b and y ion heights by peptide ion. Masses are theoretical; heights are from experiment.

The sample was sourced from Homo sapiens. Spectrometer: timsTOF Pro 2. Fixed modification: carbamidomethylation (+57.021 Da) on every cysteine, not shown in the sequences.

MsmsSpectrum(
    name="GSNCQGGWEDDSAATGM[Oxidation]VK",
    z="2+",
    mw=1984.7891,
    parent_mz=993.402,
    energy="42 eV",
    masses=[419.134,450.238,693.360,895.419,1439.611],
    heights=[100,57,40,46,32],
    label=["b(4)","y(4)","y(7)","y(9)","y(14)"]
)

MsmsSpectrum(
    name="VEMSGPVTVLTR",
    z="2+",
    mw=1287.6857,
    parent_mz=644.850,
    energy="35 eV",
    masses=[229.118,360.159,389.251,447.191,488.319,504.212,589.367,688.435,785.488,801.381,842.509,929.541,1060.582],
    heights=[100,28,51,27,27,29,31,24,24,7,22,27,20],
    label=["b(2)","b(3)","y(3)","b(4)","y(4)","b(5)","y(5)","y(6)","y(7)","b(8)","y(8)","y(9)","y(10)"]
)

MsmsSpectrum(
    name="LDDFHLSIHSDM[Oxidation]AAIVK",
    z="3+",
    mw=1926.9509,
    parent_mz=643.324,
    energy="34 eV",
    masses=[344.145,539.769,628.273,648.375,650.850,714.317,719.380,763.402,785.354,792.914,841.896,850.427,891.430,907.941],
    heights=[62,72,53,63,81,80,76,69,85,100,59,15,11,83],
    label=["b(3)","b(9)^2","b(5)","y(6)","y(12)^2","b(12)^2","y(13)^2","y(7)","b(14)^2","y(14)^2","b(15)^2","y(15)^2","b(16)^2","y(16)^2"]
)

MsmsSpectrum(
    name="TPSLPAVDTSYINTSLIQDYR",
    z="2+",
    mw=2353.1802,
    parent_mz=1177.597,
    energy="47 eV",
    masses=[338.182,399.224,666.382,694.352,781.409,894.468,1109.559,1222.643],
    heights=[95,100,77,89,62,69,66,87],
    label=["y(2)","b(4)","b(7)","y(5)","b(8)","y(7)","y(9)","y(10)"]
)

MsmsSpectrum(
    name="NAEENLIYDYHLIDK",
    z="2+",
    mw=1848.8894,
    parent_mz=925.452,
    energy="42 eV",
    masses=[262.140,444.173,558.215,625.367,671.299,784.384,903.457,1066.520,1179.604,1406.731],
    heights=[64,73,100,60,33,43,93,39,16,49],
    label=["y(2)","b(4)","b(5)","y(5)","b(6)","b(7)","y(7)","y(8)","y(9)","y(11)"]
)

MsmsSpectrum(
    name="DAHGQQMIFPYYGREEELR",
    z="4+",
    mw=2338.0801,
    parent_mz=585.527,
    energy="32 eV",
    masses=[319.138,324.130,381.152,417.246,444.730,509.210,526.262,607.794,637.269,656.320,675.331,729.854,768.309,786.396,831.432,851.917,881.393,1028.462,1051.517],
    heights=[29,11,27,29,27,15,22,30,76,100,21,83,51,27,18,33,30,8,33],
    label=["b(6)^2","b(3)","b(4)","y(3)","y(7)^2","b(5)","y(8)^2","y(9)^2","b(6)","y(10)^2","y(5)","y(11)^2","b(7)","y(12)^2","y(6)","y(13)^2","b(8)","b(9)","y(8)"]
)

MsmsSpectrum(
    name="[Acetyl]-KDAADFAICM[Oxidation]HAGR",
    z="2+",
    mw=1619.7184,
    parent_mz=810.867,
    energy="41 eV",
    masses=[286.140,357.177,428.214,543.241,587.272,1034.461,1264.556,1335.593],
    heights=[100,92,41,33,67,73,22,33],
    label=["b(2)","b(3)","b(4)","b(5)","y(5)","b(9)","y(11)","y(12)"]
)

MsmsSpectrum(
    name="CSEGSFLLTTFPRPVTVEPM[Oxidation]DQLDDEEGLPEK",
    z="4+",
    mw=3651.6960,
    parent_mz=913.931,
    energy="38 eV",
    masses=[373.208,434.134,486.292,668.234,672.356,781.319,801.399,816.359,880.880,894.403,916.426,946.982,995.450,1011.504,1031.453,1096.498,1144.537],
    heights=[56,80,38,34,36,22,76,62,29,32,22,100,54,64,62,28,24],
    label=["y(3)","b(4)","y(4)","b(6)","y(6)","b(7)","y(7)","y(14)^2","y(15)^2","b(8)","y(8)","b(17)^2","b(9)","b(18)^2","y(9)","b(10)","y(10)"]
)